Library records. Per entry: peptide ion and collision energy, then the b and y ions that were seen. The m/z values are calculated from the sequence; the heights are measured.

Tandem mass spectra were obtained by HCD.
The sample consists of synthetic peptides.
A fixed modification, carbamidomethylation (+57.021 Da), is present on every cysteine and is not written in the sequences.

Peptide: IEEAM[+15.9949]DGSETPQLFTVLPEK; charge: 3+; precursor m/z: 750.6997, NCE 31
147.11 176 y1
243.13 348 b2
276.16 72 y2
343.71 8 y6^2+
372.18 141 b3
373.21 999 y3
417.24 12 y7^2+
443.21 119 b4
486.29 304 y4
537.81 6 y9^2+
585.36 78 y5
586.34 296 y10^2+
590.25 54 b5
636.86 53 y11^2+
686.41 321 y6
701.38 16 y12^2+
705.28 94 b6
762.30 65 b7
773.41 21 y14^2+
833.48 344 y7
849.33 28 b8
939.96 3 y17^2+
946.56 186 y8
978.37 61 b9
1074.62 67 y9
1079.42 96 b10
1171.67 173 y10
1272.72 26 y11
1304.53 11 b12
1417.62 6 b13

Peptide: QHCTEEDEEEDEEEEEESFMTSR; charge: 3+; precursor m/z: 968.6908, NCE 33
175.12 333 y1
262.15 285 y2
363.20 499 y3
494.24 418 y4
515.18 99 b8^2+
579.70 152 b9^2+
641.31 436 y5
656.25 153 b5
701.74 122 b11^2+
728.34 999 y6
785.29 246 b6
857.38 739 y7
986.42 898 y8
1029.36 242 b8
1115.47 734 y9
1158.40 192 b9
1244.51 411 y10
1287.44 120 b10
1373.55 385 y11

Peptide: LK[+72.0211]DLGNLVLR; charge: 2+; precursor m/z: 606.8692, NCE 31
175.12 225 y1
288.20 184 y2
314.21 231 b2
387.27 117 y3
429.23 294 b3
450.27 2 y8^2+
500.36 48 y4
550.33 102 y9^2+
614.40 54 y5
671.42 354 y6
713.38 4 b6
784.50 335 y7
826.47 12 b7
899.53 999 y8
1099.65 134 y9

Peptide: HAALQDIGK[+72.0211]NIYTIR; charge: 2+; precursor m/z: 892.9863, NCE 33
175.12 999 y1
209.10 932 b2
280.14 426 b3
393.22 138 b4
636.31 131 b6
1036.58 354 y8
1149.66 445 y9
1264.69 330 y10
1392.75 181 y11
1505.83 225 y12
1576.87 515 y13
1647.91 312 y14

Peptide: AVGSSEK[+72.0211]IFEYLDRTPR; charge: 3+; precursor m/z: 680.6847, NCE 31
171.11 146 b2
175.12 51 y1
228.13 999 b3
272.17 73 y2
315.17 84 b4
366.18 15 b7^2+
373.22 15 y3
529.32 110 y4
560.78 8 b10^2+
598.81 52 y9^2+
655.35 35 y10^2+
731.36 31 b7
755.41 11 y11^2+
819.93 14 y12^2+
844.44 9 b8
863.44 29 y13^2+
935.47 415 y15^2+
985.00 17 y16^2+
1049.54 19 y8
1120.55 31 b10
1196.61 15 y9

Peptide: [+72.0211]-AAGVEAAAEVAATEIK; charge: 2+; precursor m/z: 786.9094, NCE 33
144.07 23 b1
147.11 99 y1
215.10 262 b2
260.20 105 y2
272.12 999 b3
371.19 406 b4
389.24 43 y3
466.26 12 y9^2+
490.29 126 y4
500.24 249 b5
561.32 148 y5
571.27 271 b6
632.36 163 y6
642.31 165 b7
713.35 63 b8
731.43 93 y7
842.39 22 b9
860.47 129 y8
931.51 325 y9
1002.55 235 y10
1073.58 236 y11
1202.63 342 y12
1358.72 26 y14

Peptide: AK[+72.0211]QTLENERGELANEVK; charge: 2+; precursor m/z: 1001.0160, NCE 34
147.11 449 y1
246.18 593 y2
272.16 999 b2
375.22 134 y3
400.22 362 b3
430.23 73 y8^2+
489.27 222 y4
493.74 58 b8^2+
501.27 169 b4
560.30 196 y5
664.83 129 b11^2+
673.39 120 y6
859.45 74 y8
865.44 148 y15^2+
878.43 70 b15^2+
1015.55 101 y9
1144.60 95 y10
1258.64 213 y11
1328.64 431 b11
1387.68 345 y12
1441.73 173 b12
1500.77 155 y13
1512.77 187 b13
1601.81 295 y14
1626.81 176 b14
1729.87 168 y15
1755.85 302 b15
1854.92 80 b16

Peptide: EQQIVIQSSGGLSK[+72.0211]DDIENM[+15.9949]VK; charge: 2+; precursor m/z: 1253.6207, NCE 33
147.11 107 y1
246.18 81 y2
258.11 927 b2
386.17 999 b3
393.22 123 y3
499.25 702 b4
507.26 282 y4
598.32 508 b5
636.30 341 y5
711.40 150 b6
749.39 212 y6
839.46 36 b7
864.41 193 y7
879.43 33 b16^2+
926.49 34 b8
979.44 211 y8
1179.56 92 y9
1180.57 77 b21^2+
1266.59 225 y10
1379.67 72 y11
1436.69 114 y12
1493.72 158 y13
1580.75 164 y14
1667.78 277 y15
1795.84 86 y16
1908.92 89 y17

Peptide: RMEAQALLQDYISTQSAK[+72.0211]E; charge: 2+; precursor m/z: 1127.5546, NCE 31
288.15 191 b2
348.18 999 y2
417.19 80 b3
419.21 254 y3
506.25 112 y4
616.29 247 b5
634.30 52 y5
660.32 10 b11^2+
687.32 127 b6
716.87 42 b12^2+
735.35 48 y6
784.40 56 y13^2+
800.41 365 b7
822.38 114 y7
913.49 276 b8
1041.55 292 b9
1049.50 49 y18^2+
1098.53 185 y9
1213.56 73 y10
1319.64 395 b11
1432.73 525 b12
1567.79 29 y13
1620.81 140 b14
1835.90 64 b16
1906.93 189 b17

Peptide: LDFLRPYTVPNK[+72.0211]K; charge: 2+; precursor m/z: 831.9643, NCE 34
147.11 344 y1
229.12 999 b2
347.23 404 y2
376.19 126 b3
461.27 65 y3
558.32 497 y4
645.37 132 b5
717.91 92 y11^2+
758.44 79 y6
1006.54 140 b8
1105.60 610 b9
1316.70 267 b11

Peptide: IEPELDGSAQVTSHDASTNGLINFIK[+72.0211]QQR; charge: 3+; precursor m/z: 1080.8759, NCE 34
175.12 223 y1
243.13 328 b2
303.18 118 y2
340.19 355 b3
431.24 238 y3
469.23 31 b4
582.31 19 b5
631.35 467 y4
744.44 315 y5
790.37 18 b15^2+
891.50 285 y6
1005.46 19 b20^2+
1005.55 755 y7
1118.63 322 y8
1231.72 124 y9
1288.74 999 y10
1533.75 42 b28^2+